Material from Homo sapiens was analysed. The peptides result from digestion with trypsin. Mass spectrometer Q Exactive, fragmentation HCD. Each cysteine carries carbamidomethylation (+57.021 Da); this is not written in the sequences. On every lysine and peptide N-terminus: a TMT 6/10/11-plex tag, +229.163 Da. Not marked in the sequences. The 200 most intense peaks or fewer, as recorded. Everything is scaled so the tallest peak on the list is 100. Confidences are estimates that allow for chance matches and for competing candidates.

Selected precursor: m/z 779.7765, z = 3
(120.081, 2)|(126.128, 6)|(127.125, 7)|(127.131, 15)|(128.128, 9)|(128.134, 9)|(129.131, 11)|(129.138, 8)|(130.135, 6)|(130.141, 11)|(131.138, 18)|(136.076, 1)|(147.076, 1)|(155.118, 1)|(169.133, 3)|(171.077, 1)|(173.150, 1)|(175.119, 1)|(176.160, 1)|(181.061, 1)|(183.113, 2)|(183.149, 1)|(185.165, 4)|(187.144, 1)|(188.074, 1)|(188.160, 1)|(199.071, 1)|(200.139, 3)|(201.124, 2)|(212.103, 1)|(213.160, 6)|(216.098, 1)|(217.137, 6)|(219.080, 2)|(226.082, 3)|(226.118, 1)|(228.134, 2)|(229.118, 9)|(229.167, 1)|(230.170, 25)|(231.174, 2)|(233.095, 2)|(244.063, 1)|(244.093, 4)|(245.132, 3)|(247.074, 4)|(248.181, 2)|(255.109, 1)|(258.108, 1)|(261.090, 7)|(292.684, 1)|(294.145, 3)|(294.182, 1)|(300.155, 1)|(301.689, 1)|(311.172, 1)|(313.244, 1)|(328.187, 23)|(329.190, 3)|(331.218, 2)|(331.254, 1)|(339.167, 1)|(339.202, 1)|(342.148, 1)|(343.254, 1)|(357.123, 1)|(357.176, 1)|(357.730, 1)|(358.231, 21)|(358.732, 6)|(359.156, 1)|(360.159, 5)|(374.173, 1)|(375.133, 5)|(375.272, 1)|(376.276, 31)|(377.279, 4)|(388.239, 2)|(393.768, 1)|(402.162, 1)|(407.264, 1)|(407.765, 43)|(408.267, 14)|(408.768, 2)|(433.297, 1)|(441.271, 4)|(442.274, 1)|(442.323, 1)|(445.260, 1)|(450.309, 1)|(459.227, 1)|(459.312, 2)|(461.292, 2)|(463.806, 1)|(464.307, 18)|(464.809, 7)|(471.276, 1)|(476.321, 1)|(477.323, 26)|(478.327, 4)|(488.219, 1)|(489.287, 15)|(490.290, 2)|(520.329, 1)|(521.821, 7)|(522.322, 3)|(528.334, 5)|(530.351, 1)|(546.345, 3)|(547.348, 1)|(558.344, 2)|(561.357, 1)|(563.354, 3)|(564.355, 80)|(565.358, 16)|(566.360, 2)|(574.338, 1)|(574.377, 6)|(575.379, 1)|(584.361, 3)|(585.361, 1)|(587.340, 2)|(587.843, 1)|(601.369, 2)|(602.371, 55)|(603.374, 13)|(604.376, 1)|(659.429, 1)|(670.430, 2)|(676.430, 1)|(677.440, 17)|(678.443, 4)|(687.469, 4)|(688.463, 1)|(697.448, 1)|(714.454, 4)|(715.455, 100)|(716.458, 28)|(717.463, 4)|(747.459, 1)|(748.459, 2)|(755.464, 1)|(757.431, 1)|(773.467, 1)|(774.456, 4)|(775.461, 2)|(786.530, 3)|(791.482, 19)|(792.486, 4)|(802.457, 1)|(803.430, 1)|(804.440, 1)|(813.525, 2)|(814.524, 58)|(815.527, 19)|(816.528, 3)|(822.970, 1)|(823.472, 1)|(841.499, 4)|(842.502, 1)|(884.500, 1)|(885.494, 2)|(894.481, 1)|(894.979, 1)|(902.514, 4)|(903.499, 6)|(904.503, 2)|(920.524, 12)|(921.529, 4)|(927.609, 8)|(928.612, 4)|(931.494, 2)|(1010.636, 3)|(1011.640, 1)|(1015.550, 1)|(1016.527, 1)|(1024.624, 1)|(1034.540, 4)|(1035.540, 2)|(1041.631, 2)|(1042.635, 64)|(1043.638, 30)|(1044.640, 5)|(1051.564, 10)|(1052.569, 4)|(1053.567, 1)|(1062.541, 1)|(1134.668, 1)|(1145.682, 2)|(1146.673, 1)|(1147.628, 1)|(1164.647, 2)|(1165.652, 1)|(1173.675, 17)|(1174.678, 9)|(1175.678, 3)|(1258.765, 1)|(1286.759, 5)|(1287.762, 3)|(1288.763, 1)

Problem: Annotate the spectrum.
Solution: 376.28 is y1 +K, 477.32 is y2 +T, 564.36 is y3 +S, 677.44 is y4 +I, 791.48 is y5 +N, 920.52 is y6 +E, 1051.56 is y7 +M, 1164.65 is y8 +L, 331.22 is b1 +T, 388.24 is b2 +G, 489.29 is b3 +T, 602.37 is b4 +I, 715.46 is b5 +I, 814.52 is b6 +V, 927.61 is b7 +I, 1042.64 is b8 +D, 1173.68 is b9 +M, 1286.76 is b10 +L, 459.31 is y2-H2O, 546.35 is y3-H2O, 659.43 is y4-H2O, 773.47 is y5-H2O, 774.46 is y5-NH3, 902.51 is y6-H2O, 903.50 is y6-NH3, 1034.54 is y7-NH3, 1147.63 is y8-NH3, 803.43 is y12-NH3²⁺, 471.28 is b3-H2O, 584.36 is b4-H2O, 697.45 is b5-H2O, 1024.62 is b8-H2O, 461.29 is a3, 574.38 is a4, 786.53 is a6, 1145.68 is a9, 1258.77 is a10, 183.11 is int(IS-H2O), 185.17 is int(IV-CO), 200.14 is int(NI-CO), 201.12 is int(IS), 213.16 is int(IV), 216.10 is int(EN-CO), 217.14 is int(ML-CO), 219.08 is int(DM-CO), 226.08 is int(EN-H2O), 228.13 is int(NI), 229.12 is int(ID), 233.10 is int(ME-CO), 244.09 is int(EN), 245.13 is int(ML), 247.07 is int(DM), 261.09 is int(ME), 328.19 is int(VID), 339.17 is int(ENI-H2O), 357.12 is int(MEN-H2O), 357.18 is int(ENI), 360.16 is int(IDM), 374.17 is int(LME), 375.13 is int(MEN), 441.27 is int(IVID), 459.23 is int(VIDM), 488.22 is int(LMEN), 230.17 is whole tag, 126.13 is reporter ion, 127.13 is reporter ion, 127.13 is reporter ion, 128.13 is reporter ion, 128.13 is reporter ion, 129.13 is reporter ion, 129.14 is reporter ion, 130.14 is reporter ion, 130.14 is reporter ion, 131.14 is reporter ion, 231.17 is whole tag iso1, 329.19 is int(VID) iso1, 377.28 is y1 iso1, 442.27 is int(IVID) iso1, 478.33 is y2 iso1, 490.29 is b3 iso1, 547.35 is y3-H2O iso1, 565.36 is y3 iso1, 566.36 is y3 iso2, 575.38 is a4 iso1, 585.36 is b4-H2O iso1, 603.37 is b4 iso1, 604.38 is b4 iso2, 678.44 is y4 iso1, 716.46 is b5 iso1, 717.46 is b5 iso2, 775.46 is y5-NH3 iso1, 792.49 is y5 iso1, 815.53 is b6 iso1, 816.53 is b6 iso2, 904.50 is y6-NH3 iso1, 921.53 is y6 iso1, 928.61 is b7 iso1, 1035.54 is y7-NH3 iso1, 1043.64 is b8 iso1, 1044.64 is b8 iso2, 1052.57 is y7 iso1, 1053.57 is y7 iso2, 1165.65 is y8 iso1, 1174.68 is b9 iso1, 1175.68 is b9 iso2, 1287.76 is b10 iso1, 1288.76 is b10 iso2

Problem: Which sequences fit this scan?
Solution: TGTIIVIDMLMENISTK (confidence 0.99)

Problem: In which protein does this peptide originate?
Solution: Tyrosine-protein phosphatase non-receptor type 6 (PTPN6, P29350), residues 460 to 476.

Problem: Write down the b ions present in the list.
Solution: b1, b2, b3, b4, b5, b6, b7, b8, b9 and b10.

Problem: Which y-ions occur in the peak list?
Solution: y1, y2, y3, y4, y5, y6, y7 and y8.